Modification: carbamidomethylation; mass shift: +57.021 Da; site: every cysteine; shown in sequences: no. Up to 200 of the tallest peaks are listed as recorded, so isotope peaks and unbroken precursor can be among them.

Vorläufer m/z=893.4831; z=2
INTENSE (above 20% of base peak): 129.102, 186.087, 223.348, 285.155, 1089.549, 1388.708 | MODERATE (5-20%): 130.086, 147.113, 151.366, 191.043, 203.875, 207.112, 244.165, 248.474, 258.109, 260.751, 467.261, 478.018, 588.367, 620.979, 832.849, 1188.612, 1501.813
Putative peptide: ANVITVVDDGDVDKVVK (90%)
Molecular formula: C77H132N20O28
Calculated mass: 1784.9520 Da
Explained intensity: 66%
Cleavages seen: 7 of 16
From protein: Nitrogen regulatory protein P-II (NVIE_013340, A0A060HPU0)
Position in protein: 61-77
Residues the ladder does not order: A1-N2, T5-V6, D8-V12, D13-V16
Interpreted peaks:
- y1-H2O, 129.102
- y1-NH3, 130.086
- y1, 147.113
- b2, 186.087
- b3, 285.155
- y5, 588.367
- y10, 1089.549
- y11, 1188.612
- y13, 1388.708
- y14, 1501.813

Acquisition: The sample analysed here came from Nitrososphaera viennensis EN76. Sample conditions: strain: EN76; material: cells; treatment: copper limitation (TETA chelator); time: 13 days; extract: TRIzol protein extract. Digestion protease: trypsin. Note that the instrument was Q Exactive Plus. Multiply charged fragments may be listed at their singly charged m/z, since the data were charge-deconvoluted.